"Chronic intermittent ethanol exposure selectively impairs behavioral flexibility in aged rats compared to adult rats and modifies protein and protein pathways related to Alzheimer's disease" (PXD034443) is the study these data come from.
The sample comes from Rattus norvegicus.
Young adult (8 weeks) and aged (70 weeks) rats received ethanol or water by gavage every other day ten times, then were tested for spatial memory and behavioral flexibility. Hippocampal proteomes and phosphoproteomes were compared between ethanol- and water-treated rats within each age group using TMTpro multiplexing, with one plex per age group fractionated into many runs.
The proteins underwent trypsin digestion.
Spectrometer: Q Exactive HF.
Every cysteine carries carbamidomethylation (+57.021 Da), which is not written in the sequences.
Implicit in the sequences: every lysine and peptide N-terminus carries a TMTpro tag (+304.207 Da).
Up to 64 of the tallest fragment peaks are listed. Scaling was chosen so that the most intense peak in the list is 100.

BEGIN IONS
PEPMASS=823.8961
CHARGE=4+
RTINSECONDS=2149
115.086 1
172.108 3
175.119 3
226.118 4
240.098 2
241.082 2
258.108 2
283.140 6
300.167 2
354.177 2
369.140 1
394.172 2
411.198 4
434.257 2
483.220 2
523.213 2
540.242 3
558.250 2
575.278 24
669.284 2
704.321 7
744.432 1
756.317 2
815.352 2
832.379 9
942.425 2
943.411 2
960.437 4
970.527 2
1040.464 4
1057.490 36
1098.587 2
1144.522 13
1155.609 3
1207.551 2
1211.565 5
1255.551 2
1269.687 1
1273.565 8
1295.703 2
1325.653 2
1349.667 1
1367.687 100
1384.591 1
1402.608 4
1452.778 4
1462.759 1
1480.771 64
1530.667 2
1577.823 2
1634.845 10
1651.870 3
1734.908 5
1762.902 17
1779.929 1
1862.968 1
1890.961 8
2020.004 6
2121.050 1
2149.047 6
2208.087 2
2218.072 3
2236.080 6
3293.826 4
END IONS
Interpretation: EGPRPEQGPDIPGQQEESPQQEPSSER [confident]
Chemical formula: C130[13C]7H215N39[15N]2O53
Calculated mass: 3291.5564 Da
Precursor error: -0.3 ppm
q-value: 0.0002
Residues whose order the peaks leave open: G2-R4, P5-E6, P9-D10, P23-E26
Ions assigned:
ion	m/z
y_1	175.119
PQ internal	226.118
EQ-H2O internal	240.098
EQ internal	258.108
QGP internal	283.140
PQQ internal	354.177
PGQQ internal	411.198
b_1	434.257
PQQE internal	483.220
PGQQE internal	540.242
y_5-NH3	558.250
y_5	575.278
PGQQEE internal	669.284
y_6	704.321
b_4	744.432
y_7-NH3	815.352
y_7	832.379
y_8-H2O	942.425
y_8-NH3	943.411
y_8	960.437
b_6	970.527
y_9-NH3	1040.464
y_9	1057.490
b_7	1098.587
y_10	1144.522
b_8	1155.609
y_11-H2O	1255.551
y_11	1273.565
b_10-H2O	1349.667
b_10	1367.687
y_12-H2O	1384.591
y_12	1402.608
a_11	1452.778
b_11-H2O	1462.759
b_11	1480.771
y_13	1530.667
b_12	1577.823
b_13	1634.845
a_14	1734.908
b_14	1762.902
a_15	1862.968
b_15	1890.961
b_16	2020.004
a_17	2121.050
b_17	2149.047
a_18	2208.087
b_18-H2O	2218.072
b_18	2236.080